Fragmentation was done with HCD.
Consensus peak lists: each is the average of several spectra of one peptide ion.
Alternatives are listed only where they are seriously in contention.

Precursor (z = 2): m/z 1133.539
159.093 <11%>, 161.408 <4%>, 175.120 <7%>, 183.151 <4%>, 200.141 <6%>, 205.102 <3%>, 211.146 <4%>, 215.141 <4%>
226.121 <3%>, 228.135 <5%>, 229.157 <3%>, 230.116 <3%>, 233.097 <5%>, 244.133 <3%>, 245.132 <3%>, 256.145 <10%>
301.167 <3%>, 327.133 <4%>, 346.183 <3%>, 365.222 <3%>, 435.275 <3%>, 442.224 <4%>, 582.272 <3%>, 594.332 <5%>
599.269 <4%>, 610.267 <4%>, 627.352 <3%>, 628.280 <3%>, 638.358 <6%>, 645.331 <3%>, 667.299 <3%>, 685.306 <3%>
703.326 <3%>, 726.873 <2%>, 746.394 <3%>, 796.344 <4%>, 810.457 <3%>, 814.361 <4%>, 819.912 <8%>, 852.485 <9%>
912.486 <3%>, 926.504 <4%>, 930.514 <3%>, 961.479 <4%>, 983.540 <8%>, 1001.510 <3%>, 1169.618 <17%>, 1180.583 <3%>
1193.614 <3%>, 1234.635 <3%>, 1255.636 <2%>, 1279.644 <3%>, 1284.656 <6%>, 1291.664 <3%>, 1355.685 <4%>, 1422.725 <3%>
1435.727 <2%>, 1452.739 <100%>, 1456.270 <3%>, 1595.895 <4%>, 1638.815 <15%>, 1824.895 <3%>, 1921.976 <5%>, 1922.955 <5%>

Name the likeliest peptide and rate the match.
1) ESQPWWPADWGSYAGLFIR (99%)

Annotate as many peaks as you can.
y13: 1452.739
y10: 1169.618
y14: 1638.815
imm(W): 159.093
y14++: 819.912
y9: 983.540
y1: 175.120
y11: 1284.656
b3-H2O: 327.133
b6-H2O: 796.344
y12: 1355.685
y16++: 961.479
b6: 814.361
b5-H2O: 610.267
b5: 628.280
y15: 1824.895
y3: 435.275
internal-QP: 226.121
y13++: 726.873